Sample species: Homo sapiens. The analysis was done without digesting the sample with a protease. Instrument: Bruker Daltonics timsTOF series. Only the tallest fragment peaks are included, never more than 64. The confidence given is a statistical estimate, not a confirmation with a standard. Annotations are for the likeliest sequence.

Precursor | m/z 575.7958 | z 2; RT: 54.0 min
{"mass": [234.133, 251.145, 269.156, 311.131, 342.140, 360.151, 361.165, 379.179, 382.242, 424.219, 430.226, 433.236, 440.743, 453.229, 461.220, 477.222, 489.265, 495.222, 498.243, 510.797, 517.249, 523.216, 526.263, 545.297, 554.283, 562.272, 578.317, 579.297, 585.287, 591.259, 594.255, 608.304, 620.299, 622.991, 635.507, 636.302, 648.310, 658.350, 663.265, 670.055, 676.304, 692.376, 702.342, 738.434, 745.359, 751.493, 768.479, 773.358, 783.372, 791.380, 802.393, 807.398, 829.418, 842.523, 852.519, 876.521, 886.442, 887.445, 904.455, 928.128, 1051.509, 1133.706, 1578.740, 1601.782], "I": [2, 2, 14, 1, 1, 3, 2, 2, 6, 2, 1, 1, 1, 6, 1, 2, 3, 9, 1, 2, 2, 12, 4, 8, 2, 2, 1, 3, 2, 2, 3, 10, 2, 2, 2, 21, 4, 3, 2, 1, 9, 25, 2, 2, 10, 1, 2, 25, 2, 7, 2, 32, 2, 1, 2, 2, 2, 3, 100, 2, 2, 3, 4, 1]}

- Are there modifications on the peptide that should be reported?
  No, nothing to report.

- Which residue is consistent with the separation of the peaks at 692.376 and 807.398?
  The two peaks differ by 115.022; this matches aspartate (D), residue mass 115.027.

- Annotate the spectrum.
  y2 +HL 269.156, y3 +L 382.242, y4 +Y 545.297, y5 +F 692.376, y6 +D 807.398, y7 +P 904.455, y8 +F 1051.509, y8^2 526.263, y2-H2O 251.145, y7-H2O 886.442, y8-H2O^2 517.249, internal FPD 360.151, internal FYL 424.219, internal PDFY 523.216, internal PDFYL 636.302, internal PDFYLH 773.358

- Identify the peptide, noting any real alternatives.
  VFPDFYLHL 0.99

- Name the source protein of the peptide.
  Beta-hexosaminidase subunit alpha (HEXA, P06865), residues 311 to 319.

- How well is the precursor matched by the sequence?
  Taking 575.8002 as the calculated m/z, the error equals -7.7 ppm.

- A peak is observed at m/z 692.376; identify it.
  Ion: y5. m/z: 692.376. Corresponds to the last 5 residues (FYLHL), charge 1+.

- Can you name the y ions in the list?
  y2, y3, y4, y5, y6, y7 and y8.